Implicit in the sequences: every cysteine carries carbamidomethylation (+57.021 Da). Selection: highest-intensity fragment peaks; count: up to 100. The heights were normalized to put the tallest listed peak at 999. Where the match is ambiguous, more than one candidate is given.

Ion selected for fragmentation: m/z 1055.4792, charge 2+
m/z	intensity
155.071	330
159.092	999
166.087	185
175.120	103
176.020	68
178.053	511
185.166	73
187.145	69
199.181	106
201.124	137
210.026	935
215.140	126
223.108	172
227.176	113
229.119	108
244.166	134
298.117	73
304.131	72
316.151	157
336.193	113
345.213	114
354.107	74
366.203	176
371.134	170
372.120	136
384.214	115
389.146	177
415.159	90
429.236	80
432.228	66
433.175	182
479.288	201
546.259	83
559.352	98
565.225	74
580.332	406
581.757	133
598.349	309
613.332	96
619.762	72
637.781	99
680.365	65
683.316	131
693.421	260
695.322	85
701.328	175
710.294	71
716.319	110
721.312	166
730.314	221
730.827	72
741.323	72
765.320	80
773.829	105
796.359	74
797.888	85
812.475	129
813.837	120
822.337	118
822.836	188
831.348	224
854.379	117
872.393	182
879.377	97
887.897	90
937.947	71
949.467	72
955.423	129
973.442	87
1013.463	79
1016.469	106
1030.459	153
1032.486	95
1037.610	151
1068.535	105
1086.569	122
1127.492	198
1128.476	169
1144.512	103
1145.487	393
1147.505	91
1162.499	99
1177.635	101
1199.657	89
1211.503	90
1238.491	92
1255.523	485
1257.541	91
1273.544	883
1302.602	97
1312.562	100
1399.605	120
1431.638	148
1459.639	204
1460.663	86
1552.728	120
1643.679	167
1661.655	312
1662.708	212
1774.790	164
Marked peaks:
* 166.09 = y1+ +F
* 223.11 = y2+ +G
* 336.19 = y3+ +L
* 701.33 = b6+
* 872.39 = b8+ +GN
* 973.44 = b9+ +T
* 1030.46 = b10+ +G
* 1145.49 = b11+ +D
* 1273.54 = b12+ +Q
* 1459.64 = b13+ +W
* 730.31 = b13++
* 773.83 = b14++ +S
* 831.35 = b15++ +D
* 1774.79 = b16+ +L
* 887.90 = b16++
* 433.18 = b4-H2O+
* 546.26 = b5-H2O+
* 683.32 = b6-H2O+
* 854.38 = b8-H2O+
* 955.42 = b9-H2O+
* 1127.49 = b11-H2O+
* 1128.48 = b11-NH3+
* 1255.52 = b12-H2O+
* 721.31 = b13-H2O++
* 765.32 = b14-NH3++
* 1643.68 = b15-H2O+
* 822.34 = b15-H2O++
* 822.84 = b15-NH3++
* 879.38 = b16-NH3++
* 1431.64 = a13+
* 187.15 = int(TI-CO)
* 199.18 = int(LL-CO)
* 201.12 = int(DL-CO)
* 215.14 = int(TI)
* 227.18 = int(LL)
* 229.12 = int(DL)
* 316.15 = int(SDL)
* 371.13 = int(WSD-H2O)
* 389.15 = int(WSD)
* 429.24 = int(SDLL)
* 159.09 = imm W
First choice: EGYTIHGNTGDQWSDLLGF
Confidence: secure
Could also be: none in contention
Calculated mass: 2108.9439 Da
Explained intensity: 49%
Backbone bonds with an ion: 12 of 18
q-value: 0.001
Measured neutral mass: 2108.944 Da
Specificity: one end was not made by the enzyme

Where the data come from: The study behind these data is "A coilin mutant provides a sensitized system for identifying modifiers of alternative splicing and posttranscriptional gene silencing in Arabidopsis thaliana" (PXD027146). Species sampled: Arabidopsis thaliana. Recorded for this sample: strain: Col-0; material: seedlings; time: 2 weeks old. Proteolysis: trypsin. These are HCD spectra acquired on Q Exactive.